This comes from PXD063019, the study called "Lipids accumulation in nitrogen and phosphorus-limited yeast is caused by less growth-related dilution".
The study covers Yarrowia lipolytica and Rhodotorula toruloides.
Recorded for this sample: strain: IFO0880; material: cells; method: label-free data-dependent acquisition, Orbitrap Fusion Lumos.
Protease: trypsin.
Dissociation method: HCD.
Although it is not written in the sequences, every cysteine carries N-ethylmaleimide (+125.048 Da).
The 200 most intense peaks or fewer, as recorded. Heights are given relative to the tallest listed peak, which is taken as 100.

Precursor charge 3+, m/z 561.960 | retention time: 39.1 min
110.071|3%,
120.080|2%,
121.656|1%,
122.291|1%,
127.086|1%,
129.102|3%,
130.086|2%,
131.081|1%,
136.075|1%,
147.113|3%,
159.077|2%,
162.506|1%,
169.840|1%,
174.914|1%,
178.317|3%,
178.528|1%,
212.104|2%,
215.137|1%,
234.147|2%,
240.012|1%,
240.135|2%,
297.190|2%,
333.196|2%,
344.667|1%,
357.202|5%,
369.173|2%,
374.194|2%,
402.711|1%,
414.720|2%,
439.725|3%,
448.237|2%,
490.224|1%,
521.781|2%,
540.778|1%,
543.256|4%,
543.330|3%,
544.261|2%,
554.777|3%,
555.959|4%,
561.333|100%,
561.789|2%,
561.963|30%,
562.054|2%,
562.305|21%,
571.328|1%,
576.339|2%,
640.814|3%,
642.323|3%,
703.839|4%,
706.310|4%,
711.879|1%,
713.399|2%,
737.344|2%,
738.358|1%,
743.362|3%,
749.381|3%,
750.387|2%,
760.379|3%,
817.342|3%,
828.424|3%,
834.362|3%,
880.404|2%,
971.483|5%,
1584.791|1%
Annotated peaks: 110.071 -> imm. H; 129.102 -> y1-H2O; 130.086 -> y1-NH3; 131.081 -> int(TG-CO); 147.113 -> y1; 159.077 -> int(TG); 357.202 -> y7^2+; 414.720 -> y8^2+; 521.781 -> y10^2+; 543.256 -> b5; 544.261 -> b5 iso1; 554.777 -> b10^2+; 555.959 -> prec-H2O^3+; 561.963 -> prec^3+; 576.339 -> y6; 640.814 -> b12^2+; 642.323 -> b6; 703.839 -> b14-H2O^2+; 713.399 -> y7; 743.362 -> b7; 760.379 -> b15-H2O^2+; 828.424 -> y8; 971.483 -> b9
Candidate: RGDVDVTIDHATGSIK - 0.99
Share of listed intensity explained: 32%
Source protein: Eukaryotic translation initiation factor 3 subunit A (TIF32, A0A511K8Y7)
Protein positions: 471-486
Taxon: Rhodotorula toruloides
Measured neutral mass: 1682.858 Da
Residues whose order the peaks leave open: R1-D5, A11-T12, G13-I15